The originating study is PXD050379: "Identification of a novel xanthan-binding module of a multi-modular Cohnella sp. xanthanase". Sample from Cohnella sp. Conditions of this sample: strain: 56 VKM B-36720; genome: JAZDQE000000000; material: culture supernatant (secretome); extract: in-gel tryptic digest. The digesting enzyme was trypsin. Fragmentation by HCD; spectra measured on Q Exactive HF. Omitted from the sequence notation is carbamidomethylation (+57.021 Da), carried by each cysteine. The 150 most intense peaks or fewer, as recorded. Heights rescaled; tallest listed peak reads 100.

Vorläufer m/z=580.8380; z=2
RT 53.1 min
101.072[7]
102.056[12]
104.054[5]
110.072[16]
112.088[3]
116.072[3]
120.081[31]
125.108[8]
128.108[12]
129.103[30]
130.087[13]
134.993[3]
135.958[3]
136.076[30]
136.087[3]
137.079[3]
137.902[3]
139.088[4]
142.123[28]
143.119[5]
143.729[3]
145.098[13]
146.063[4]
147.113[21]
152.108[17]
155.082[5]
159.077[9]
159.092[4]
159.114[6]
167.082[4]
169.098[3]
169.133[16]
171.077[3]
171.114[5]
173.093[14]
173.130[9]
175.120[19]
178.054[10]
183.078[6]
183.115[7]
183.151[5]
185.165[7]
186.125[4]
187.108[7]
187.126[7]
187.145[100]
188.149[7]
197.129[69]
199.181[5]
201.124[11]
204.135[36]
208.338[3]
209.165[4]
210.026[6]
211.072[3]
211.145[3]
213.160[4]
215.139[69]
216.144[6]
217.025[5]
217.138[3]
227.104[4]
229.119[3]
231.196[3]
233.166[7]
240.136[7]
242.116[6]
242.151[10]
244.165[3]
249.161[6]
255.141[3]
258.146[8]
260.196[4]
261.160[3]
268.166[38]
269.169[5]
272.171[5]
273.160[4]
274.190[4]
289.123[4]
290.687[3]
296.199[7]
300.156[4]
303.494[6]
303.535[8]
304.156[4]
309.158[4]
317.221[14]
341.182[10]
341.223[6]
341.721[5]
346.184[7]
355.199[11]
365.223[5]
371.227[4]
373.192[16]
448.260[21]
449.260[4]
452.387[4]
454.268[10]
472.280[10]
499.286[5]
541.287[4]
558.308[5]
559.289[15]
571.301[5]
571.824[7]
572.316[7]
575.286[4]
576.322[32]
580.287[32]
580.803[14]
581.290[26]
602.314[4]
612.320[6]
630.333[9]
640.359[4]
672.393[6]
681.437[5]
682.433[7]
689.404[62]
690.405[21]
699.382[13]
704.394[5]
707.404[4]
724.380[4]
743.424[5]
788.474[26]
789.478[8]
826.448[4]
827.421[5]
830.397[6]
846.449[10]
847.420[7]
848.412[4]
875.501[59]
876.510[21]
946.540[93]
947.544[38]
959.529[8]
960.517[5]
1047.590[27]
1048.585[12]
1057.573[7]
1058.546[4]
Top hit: LTASVIQMIGK, probability 99%
PTMs: none | Chemical formula: C51H93N13O15S | Calculated monoisotopic mass: 1159.6635 Da | Backbone bonds with an ion: 10 of 10 | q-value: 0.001 | Protein: Stage II sporulation protein P (KB449_23725, A0ABT6TME4) | Protein positions: 64-74 | Measured neutral mass: 1159.661 Da | Residues whose order the peaks leave open: none
Peak assignments:
147.11: y1
204.14: y2
317.22: y3
448.26: y4
576.32: y5
689.40: y6
788.47: y7
875.50: y8
946.54: y9
1047.59: y10
215.14: b2
472.28: b5
129.10: y1-H2O
130.09: y1-NH3
186.13: y2-H2O
187.11: y2-NH3
559.29: y5-NH3
197.13: b2-H2O
268.17: b3-H2O
355.20: b4-H2O
454.27: b5-H2O
826.45: b8-H2O
187.15: a2
143.12: int. IG-CO
145.10: int. TA-CO
155.08: int. TA-H2O
159.08: int. AS
171.11: int. IG
173.09: int. TA
185.17: int. VI-CO
213.16: int. VI
240.14: int. ASV-H2O
242.15: int. IQ
258.15: int. ASV
373.19: int. IQM
101.07: imm(Q)
104.05: imm(M)
188.15: a2 isotope
216.14: b2 isotope
269.17: b3-H2O isotope
449.26: y4 isotope
690.41: y6 isotope
789.48: y7 isotope
876.51: y8 isotope
947.54: y9 isotope
1048.59: y10 isotope